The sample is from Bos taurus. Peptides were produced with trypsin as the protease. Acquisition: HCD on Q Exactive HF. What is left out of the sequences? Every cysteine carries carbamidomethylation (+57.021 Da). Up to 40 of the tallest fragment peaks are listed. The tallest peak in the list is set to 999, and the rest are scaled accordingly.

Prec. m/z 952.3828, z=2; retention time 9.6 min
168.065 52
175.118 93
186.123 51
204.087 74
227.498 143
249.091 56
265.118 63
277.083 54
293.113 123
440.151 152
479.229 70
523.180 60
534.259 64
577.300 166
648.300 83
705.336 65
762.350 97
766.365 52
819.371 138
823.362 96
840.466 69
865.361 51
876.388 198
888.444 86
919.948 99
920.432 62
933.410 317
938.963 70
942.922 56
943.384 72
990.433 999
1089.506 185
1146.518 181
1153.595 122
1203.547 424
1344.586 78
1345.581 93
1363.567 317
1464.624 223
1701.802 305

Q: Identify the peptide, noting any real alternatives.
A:
1) YEM(ox)TCGGVGGGGGGGGGGGTSR [near certain, 99%]

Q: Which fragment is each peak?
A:
- y1, 175.118
- internal M(ox)T, 249.091
- a2, 265.118
- internal EM(ox), 277.083
- b2, 293.113
- b3, 440.151
- b4-H2O, 523.180
- y6, 534.259
- y8, 648.300
- y9, 705.336
- y10, 762.350
- y11, 819.371
- y12, 876.388
- y13, 933.410
- prec-H2O++, 943.384
- y14, 990.433
- y15, 1089.506
- y16, 1146.518
- y17, 1203.547
- y18-H2O, 1345.581
- y18, 1363.567
- y19, 1464.624

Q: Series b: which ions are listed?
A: b2 and b3.

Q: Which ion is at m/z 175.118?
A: The ion y1 accounts for m/z 175.118: the last residue (R), charge 1+.